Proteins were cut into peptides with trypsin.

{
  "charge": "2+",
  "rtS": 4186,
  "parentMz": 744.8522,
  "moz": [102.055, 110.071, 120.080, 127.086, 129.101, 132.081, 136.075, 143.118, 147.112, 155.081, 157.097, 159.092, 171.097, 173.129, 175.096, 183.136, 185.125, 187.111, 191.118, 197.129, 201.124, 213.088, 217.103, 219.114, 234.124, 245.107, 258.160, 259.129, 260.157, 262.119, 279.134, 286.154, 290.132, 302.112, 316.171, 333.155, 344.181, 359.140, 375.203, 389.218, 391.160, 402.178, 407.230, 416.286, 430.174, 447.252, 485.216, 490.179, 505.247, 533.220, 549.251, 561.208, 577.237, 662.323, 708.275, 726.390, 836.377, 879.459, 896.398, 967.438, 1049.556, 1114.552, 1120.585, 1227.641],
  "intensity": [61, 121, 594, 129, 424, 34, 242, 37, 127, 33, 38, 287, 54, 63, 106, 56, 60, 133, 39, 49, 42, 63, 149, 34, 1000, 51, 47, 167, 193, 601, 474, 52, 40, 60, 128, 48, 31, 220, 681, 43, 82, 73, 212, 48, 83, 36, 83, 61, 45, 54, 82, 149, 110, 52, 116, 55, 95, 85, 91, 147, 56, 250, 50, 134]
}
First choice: NFLFAGDWMKPY, 99%
Molecular formula: C73H97N15O17S; Monoisotopic mass: 1487.6908 Da; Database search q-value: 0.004; Neutral mass: 1487.690 Da
Fragment matches: 279.134 y2 +PY | 407.230 y3 +K | 896.398 y7 | 967.438 y8 +A | 262.119 b2 +NF | 375.203 b3 +L | 389.218 y3-18 | 505.247 b4-17 | 234.124 a2 | 191.118 int(FA-28) | 219.114 int(FA) | 302.112 int(DW) | 391.160 int(FAGD) | 430.174 int(AGDW) | 490.179 int(GDWM) | 120.080 immonium F | 136.075 immonium Y | 159.092 immonium W